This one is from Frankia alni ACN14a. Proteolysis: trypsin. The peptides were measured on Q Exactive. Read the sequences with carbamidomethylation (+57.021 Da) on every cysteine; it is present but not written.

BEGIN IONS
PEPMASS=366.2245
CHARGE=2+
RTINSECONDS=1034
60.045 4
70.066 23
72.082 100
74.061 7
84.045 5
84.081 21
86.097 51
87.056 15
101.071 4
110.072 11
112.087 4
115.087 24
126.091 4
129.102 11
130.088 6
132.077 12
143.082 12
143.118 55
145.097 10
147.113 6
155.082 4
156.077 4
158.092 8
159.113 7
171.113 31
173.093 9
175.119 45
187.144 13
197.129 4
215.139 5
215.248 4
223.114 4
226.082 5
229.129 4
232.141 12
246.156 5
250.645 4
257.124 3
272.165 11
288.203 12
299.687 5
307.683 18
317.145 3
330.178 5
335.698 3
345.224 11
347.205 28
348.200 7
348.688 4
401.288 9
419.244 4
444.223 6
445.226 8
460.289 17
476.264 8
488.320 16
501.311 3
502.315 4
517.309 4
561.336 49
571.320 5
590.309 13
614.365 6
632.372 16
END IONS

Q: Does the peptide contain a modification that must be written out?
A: No, none.

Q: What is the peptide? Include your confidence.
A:
  VATLTAR 90%
  VATITAR 10%

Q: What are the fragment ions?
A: 72.082 (Imm-V); 143.118 (a2); 86.097 (Imm-L/I); 561.336 (y5); 175.119 (y1); 171.113 (b2); 347.205 (y3); 307.683 (y6-H2O++); 460.289 (y4); 632.372 (y6); 187.144 (int. TL-CO); 272.165 (b3); 145.097 (int. AT-CO); 173.093 (int. AT); 158.092 (y1-NH3); 74.061 (Imm-T); 614.365 (y6-H2O); 215.139 (int. TL); 330.178 (y3-NH3); 246.156 (y2); 155.082 (int. AT-H2O); 112.087 (Imm-R-NH3); 197.129 (int. TL-H2O); 229.129 (y2-NH3)

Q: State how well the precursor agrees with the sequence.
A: The computed m/z is 366.2241; the error is therefore +1.0 ppm.

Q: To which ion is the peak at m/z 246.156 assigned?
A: The peak at m/z 246.156 is the ion y2, which here means the last 2 residues (AR), charge 1+.